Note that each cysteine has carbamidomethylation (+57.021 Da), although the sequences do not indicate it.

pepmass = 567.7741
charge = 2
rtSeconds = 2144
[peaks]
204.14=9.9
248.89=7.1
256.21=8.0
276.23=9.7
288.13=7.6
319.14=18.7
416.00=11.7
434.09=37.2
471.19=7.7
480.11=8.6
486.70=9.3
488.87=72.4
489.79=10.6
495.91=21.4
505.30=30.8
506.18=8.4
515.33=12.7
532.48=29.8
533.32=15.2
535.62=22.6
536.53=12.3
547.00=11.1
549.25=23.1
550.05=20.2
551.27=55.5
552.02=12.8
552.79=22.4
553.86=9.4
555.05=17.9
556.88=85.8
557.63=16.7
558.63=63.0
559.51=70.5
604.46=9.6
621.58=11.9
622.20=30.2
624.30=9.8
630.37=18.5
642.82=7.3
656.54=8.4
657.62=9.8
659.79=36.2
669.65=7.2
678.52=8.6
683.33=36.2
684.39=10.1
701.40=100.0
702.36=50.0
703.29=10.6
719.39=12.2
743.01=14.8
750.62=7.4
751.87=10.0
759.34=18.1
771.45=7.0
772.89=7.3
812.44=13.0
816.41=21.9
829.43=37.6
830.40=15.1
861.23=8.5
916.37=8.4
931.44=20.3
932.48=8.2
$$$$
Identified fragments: {"204.14": "y2 +GK", "319.14": "y3 +D", "505.30": "y4 +W", "604.46": "y5 +V", "701.40": "y6 +P", "829.43": "y7 +Q", "488.87": "y8 2+ +M[Oxidation]", "532.48": "y9 2+ +S", "434.09": "b4", "630.37": "b6 +PV", "816.41": "b7 +W", "931.44": "b8 +D", "812.44": "y7-NH3", "288.13": "b3-H2O", "558.63": "p-H2O 2+", "506.18": "y4 13C", "702.36": "y6 13C", "830.40": "y7 13C", "932.48": "b8 13C"}
Possible peptides:
- ASM[Oxidation]QPVWDGK (secure)
Monoisotopic mass: 1133.5175 Da; Intensity explained: 42%; Bonds covered: 8 of 9

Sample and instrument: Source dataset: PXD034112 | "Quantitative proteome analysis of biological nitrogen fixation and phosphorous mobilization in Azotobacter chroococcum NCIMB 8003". Experimental condition: organism: Azotobacter chroococcum; strain: NCIMB 8003; material: cells. Peptides were produced with trypsin as the protease. Fragmentation: CID; instrument: Orbitrap Fusion. Fragment tolerance: 0.5 m/z.